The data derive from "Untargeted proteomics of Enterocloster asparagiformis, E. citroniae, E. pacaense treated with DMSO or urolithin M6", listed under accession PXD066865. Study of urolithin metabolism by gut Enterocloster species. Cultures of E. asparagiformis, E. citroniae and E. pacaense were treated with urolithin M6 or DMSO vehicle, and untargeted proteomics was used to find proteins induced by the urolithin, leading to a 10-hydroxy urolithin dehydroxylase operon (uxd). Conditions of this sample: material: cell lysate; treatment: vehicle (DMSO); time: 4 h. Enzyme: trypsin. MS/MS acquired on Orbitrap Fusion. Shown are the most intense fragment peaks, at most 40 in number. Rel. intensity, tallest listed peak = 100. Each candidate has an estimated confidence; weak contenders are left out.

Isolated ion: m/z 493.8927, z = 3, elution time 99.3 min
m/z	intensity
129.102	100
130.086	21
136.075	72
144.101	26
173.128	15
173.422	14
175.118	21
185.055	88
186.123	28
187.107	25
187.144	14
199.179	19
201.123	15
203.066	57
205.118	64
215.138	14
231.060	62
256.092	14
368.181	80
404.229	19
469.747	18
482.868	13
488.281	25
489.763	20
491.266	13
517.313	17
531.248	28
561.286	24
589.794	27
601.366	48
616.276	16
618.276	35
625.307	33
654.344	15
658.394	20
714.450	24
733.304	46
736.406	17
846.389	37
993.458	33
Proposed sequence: not identified